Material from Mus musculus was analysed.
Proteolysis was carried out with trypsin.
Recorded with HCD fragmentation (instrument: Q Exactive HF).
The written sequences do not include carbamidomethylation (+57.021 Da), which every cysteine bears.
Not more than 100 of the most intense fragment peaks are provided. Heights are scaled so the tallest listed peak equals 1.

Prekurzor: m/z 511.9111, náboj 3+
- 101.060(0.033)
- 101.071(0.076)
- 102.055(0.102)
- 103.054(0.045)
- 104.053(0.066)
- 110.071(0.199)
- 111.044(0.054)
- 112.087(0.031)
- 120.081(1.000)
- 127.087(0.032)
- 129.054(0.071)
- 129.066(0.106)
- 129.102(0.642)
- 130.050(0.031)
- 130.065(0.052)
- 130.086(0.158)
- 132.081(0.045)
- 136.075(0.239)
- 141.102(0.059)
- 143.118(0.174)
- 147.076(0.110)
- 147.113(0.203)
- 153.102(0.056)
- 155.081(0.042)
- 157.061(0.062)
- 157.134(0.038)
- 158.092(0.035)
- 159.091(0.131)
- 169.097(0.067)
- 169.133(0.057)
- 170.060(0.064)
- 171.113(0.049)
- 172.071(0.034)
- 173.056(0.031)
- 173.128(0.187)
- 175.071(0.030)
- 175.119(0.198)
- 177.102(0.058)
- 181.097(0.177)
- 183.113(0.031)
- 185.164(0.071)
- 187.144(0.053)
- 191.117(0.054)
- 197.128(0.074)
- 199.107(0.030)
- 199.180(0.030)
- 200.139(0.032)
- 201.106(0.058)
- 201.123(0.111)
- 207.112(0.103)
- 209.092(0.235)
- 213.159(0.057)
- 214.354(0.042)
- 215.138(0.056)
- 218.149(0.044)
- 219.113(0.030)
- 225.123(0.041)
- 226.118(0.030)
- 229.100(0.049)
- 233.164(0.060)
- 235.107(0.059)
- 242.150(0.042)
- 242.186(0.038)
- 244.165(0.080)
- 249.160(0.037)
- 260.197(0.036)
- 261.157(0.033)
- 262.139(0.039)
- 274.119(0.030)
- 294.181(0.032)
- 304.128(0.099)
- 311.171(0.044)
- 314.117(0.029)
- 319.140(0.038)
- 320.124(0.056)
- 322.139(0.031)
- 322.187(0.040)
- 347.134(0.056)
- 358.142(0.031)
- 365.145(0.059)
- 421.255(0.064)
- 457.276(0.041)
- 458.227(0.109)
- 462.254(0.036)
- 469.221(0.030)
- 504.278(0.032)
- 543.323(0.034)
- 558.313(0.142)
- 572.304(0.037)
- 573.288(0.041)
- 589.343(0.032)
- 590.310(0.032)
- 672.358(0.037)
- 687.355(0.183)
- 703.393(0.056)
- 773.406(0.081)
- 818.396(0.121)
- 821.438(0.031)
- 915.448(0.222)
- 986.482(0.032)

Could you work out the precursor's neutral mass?
The expression (m/z − 1.00728) × 3 evaluates to 1532.711 Da.

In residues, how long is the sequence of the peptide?
Residues: 13.

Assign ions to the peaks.
102.055 [a1+] | 104.053 [Imm-M] | 110.071 [Imm-H] | 112.087 [Imm-R-NH3] | 120.081 [Imm-F] | 158.092 [y1-NH3+] | 175.119 [y1+] | 199.107 [a2+] | 209.092 [b2-H2O+] | 304.128 [SSF-H2O internal] | 322.139 [SSF internal] | 322.187 [y2+] | 358.142 [PME internal] | 421.255 [y3+] | 458.227 [y7++] | 558.313 [y4+] | 687.355 [y5+] | 818.396 [y6+] | 915.448 [y7+] | 986.482 [y8+]

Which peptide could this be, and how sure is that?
{"EPSSFAPMEHVFR": "very strong"}

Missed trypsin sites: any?
No missed cleavages.

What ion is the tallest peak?
mz=120.081; ion=Imm-F; description=the immonium ion of phenylalanine